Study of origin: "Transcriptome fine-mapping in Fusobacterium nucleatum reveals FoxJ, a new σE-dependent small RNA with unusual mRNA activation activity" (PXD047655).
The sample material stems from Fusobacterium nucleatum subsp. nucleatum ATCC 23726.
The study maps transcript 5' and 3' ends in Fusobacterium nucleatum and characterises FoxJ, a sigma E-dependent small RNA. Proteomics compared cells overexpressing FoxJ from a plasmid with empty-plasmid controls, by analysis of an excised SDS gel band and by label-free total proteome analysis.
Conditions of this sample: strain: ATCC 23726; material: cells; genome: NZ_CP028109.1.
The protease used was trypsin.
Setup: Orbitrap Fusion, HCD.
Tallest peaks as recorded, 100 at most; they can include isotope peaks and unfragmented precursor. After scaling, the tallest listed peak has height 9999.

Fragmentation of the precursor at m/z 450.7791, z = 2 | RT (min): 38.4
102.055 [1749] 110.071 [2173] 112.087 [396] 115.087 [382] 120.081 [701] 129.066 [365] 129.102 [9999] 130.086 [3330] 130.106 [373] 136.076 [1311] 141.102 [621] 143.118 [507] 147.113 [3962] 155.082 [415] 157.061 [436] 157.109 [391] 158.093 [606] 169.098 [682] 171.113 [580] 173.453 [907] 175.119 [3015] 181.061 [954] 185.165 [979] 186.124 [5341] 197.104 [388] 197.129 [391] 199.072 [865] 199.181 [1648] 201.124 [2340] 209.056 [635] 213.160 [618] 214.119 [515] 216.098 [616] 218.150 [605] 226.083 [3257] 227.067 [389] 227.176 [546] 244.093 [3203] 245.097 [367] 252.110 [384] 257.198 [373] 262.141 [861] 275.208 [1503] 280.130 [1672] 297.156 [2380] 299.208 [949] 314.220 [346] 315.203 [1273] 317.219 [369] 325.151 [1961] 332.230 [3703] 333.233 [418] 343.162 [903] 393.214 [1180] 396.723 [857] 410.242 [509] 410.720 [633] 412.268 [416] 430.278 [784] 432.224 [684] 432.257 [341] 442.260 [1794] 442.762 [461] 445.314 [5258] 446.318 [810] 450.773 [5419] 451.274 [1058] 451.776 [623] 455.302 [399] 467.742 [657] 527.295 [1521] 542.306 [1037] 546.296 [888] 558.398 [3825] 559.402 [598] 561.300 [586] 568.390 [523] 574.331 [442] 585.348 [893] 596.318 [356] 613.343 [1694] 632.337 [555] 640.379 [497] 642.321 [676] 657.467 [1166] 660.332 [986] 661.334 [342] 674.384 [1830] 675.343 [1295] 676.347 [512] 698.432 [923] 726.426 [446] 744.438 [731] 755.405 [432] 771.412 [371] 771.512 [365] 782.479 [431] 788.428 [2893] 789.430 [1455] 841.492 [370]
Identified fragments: 147.113 -> y1 +K; 275.208 -> y2 +K; 332.230 -> y3 +G; 445.314 -> y4 +L; 558.398 -> y5 +I; 657.467 -> y6 +V; 771.512 -> y7 +N; 244.093 -> b2 +EN; 343.162 -> b3 +V; 129.102 -> y1-H2O; 130.086 -> y1-NH3; 257.198 -> y2-H2O; 314.220 -> y3-H2O; 315.203 -> y3-NH3; 226.083 -> b2-H2O; 227.067 -> b2-NH3; 325.151 -> b3-H2O; 102.055 -> a1; 216.098 -> a2; 299.208 -> internal LGK; 130.106 -> y1-H2O M+1; 245.097 -> b2 M+1; 333.233 -> y3 M+1; 446.318 -> y4 M+1; 559.402 -> y5 M+1
Leading candidate: ENVILGKK
Conf.: secure
Alternatives: none close
Modified residues: none
Calculated mass: 899.5440 Da
Mass error: -0.4 ppm
Explained intensity: 41%
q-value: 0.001
Protein match: DNA-directed RNA polymerase subunit beta' (rpoC, Q8RHI7)
Position in protein: 1286-1293
Taxon: Fusobacterium nucleatum
Another precursor seems to contribute: RGLTNAIR (2+), giving 175.119 -> y1; 542.306 -> b5; 574.331 -> y5; 613.343 -> b6; 726.426 -> b7; 744.438 -> y7